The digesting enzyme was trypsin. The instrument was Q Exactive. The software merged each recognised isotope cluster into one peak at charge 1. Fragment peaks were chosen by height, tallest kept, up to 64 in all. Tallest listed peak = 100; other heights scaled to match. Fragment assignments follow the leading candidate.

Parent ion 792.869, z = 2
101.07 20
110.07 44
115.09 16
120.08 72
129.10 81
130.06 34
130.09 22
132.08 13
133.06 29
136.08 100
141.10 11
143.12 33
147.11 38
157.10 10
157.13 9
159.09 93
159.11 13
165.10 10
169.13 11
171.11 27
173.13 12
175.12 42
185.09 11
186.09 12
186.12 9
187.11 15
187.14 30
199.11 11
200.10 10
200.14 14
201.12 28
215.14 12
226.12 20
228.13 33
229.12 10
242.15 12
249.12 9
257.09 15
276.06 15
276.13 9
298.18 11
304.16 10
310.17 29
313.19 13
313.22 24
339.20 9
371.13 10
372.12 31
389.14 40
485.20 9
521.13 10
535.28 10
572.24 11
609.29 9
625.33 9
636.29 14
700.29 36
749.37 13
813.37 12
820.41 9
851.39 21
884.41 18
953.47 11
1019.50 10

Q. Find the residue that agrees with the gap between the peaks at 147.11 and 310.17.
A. Observed 163.06, residue mass 163.06, matched to tyrosine (Y).

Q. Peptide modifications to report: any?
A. Yes, list oxidation on M11.

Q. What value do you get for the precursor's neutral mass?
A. Mass (neutral) 1583.723 Da, computed as (m/z − 1.00728) × 2.

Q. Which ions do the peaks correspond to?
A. 136.08 [Y immonium]; 159.09 [W immonium]; 129.10 [y(1)-H2O]; 389.14 [b(3)]; 147.11 [y(1)]; 700.29 [y(6)]; 310.17 [y(2)]; 130.09 [y(1)-NH3]; 101.07 [Q immonium]; 884.41 [y(8)]; 636.29 [y(6)-CH4SO]; 313.19 [internal-LAQ]; 242.15 [internal-AIG]; 572.24 [y(4)]; 371.13 [b(3)-H2O]; 820.41 [y(8)-CH4SO]

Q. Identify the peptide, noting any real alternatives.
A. WSDLAQAIGAM[Oxidation]DYK, very high

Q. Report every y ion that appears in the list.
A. y1, y2, y4, y6 and y8.

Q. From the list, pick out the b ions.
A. b3.

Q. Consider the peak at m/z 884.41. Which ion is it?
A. That's y(8) at m/z 884.41, in other words the last 8 residues (AIGAMDYK), charge 1+.